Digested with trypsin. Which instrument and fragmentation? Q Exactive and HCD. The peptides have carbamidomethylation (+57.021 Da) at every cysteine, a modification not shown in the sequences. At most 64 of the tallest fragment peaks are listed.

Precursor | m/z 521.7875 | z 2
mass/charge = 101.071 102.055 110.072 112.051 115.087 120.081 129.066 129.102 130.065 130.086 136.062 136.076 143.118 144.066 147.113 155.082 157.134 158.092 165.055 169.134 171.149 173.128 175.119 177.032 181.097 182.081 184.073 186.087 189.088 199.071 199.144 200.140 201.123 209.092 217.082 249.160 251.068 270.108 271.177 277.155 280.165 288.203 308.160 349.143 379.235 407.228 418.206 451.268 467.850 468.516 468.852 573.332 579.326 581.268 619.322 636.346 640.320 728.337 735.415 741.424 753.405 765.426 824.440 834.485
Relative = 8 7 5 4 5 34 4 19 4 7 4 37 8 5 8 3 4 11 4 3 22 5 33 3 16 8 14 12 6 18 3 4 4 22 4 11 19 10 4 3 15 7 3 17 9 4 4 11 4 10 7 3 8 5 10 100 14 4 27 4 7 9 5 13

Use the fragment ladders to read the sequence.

Taking the precursor at m/z 521.7875 with its charge of 2+, we get a neutral mass of 1041.560 Da.

y ladder from the C-terminus, baseline water + proton = 19.018:
y1 175.119: +156.101 = R
y2 288.203: +113.084 = L/I
y3 451.268: +163.065 = Y
y4 579.326: +128.058 = Q
y5 636.346: +57.020 = G
y6 735.415: +99.069 = V
y7 834.485: +99.070 = V
Last y ion to MH+: 208.08 = tentatively A + H, order unknown

Stepping through the b ions from the N-terminus, beginning from a proton (1.007):
b2 209.092: +208.085 = tentatively A + H, order unknown
b3 308.160: +99.068 = V
b4 407.228: +99.068 = V

The steps fix <gap 208.085>VVGQYLR, where a mass stands for residues that they leave open. L stands for leucine or isoleucine, which have the same mass.

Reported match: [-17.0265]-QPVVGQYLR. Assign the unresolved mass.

- [-17.0265]-QP: calculated 208.085, observed 208.085
The peptide's calculated mass is 1041.561 Da.

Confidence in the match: 99%
Annotation: 101.071 imm(Q); 136.076 imm(Y); 158.092 y1-NH3; 171.149 VV-CO internal; 175.119 y1; 181.097 a2; 186.087 GQ internal; 199.144 VV internal; 209.092 b2; 249.160 YL-CO internal; 271.177 y2-NH3; 277.155 YL internal; 280.165 a3; 288.203 y2; 308.160 b3; 379.235 a4; 407.228 b4; 451.268 y3; 579.326 y4; 619.322 y5-NH3; 636.346 y5; 735.415 y6; 834.485 y7